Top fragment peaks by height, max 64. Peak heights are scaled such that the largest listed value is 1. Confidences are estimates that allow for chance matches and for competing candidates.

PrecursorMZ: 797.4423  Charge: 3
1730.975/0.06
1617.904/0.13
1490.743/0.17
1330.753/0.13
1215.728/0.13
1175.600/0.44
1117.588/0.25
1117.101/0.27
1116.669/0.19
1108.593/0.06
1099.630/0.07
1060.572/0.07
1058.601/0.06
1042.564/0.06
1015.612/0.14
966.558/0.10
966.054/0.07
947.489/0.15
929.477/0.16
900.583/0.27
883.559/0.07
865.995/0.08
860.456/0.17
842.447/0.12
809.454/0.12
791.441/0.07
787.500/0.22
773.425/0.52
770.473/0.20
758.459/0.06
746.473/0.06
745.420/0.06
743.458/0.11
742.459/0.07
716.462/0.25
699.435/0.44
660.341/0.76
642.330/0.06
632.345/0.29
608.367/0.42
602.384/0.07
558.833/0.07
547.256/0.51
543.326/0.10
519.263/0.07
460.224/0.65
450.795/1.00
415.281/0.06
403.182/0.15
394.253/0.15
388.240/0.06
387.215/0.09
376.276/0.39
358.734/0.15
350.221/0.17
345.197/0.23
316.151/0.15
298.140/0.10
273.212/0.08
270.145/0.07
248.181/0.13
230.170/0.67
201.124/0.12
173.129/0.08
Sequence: (+229.16)-DDSIISSLDVTDIAPSRK(+229.16) (confidence 99%)
Chemical formula: C97[13C]8H178N24[15N]2O36
Error: -2.3 ppm
Explained intensity: 86%
Bond coverage: 15 of 17
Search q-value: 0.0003
Residues whose order the peaks leave open: P15-R17
Ions assigned:
m/z 450.795: y6^2
m/z 660.341: b4
m/z 230.170: intact tag
m/z 460.224: b2
m/z 773.425: b5
m/z 547.256: b3
m/z 699.435: y4-17
m/z 1175.600: b9
m/z 608.367: y9^2
m/z 376.276: y1
m/z 632.345: a4
m/z 900.583: y6
m/z 716.462: y4
m/z 345.197: b1
m/z 787.500: y5
m/z 770.473: y5-17
m/z 350.221: y4-17^2
m/z 860.456: b6
m/z 1490.743: b12
m/z 929.477: b7-18
m/z 316.151: internal DSI
m/z 947.489: b7
m/z 358.734: y4^2
m/z 403.182: internal SSLD
m/z 394.253: y5^2
m/z 1015.612: y7
m/z 1330.753: y10
m/z 1617.904: y13
m/z 1215.728: y9
m/z 201.124: internal SI
m/z 809.454: y13^2
m/z 842.447: b6-18
m/z 966.558: y16^2 isotope
m/z 298.140: internal DSI-18
m/z 173.129: internal SI-28
m/z 865.995: y14^2
m/z 1099.630: y8-17
m/z 883.559: y6-17
m/z 791.441: precursor-18^3
m/z 558.833: y8^2
m/z 1060.572: b8
m/z 519.263: a3
m/z 602.384: y3-17
m/z 966.054: y16^2
m/z 1730.975: y14
m/z 1042.564: b8-18
m/z 642.330: b4-18

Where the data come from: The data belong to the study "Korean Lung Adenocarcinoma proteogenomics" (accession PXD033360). The sample is from Homo sapiens. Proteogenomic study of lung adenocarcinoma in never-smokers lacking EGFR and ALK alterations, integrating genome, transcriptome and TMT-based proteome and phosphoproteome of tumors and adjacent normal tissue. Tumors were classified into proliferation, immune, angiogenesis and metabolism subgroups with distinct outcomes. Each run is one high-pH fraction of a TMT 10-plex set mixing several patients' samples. Conditions of this sample: material: lung tissue; clinical group: never-smoker lung adenocarcinoma without EGFR or ALK alteration; extract: tryptic peptides, high-pH reversed-phase fraction, global proteome; fraction: 11. Cleavage enzyme: trypsin. Measured on Q Exactive (HCD).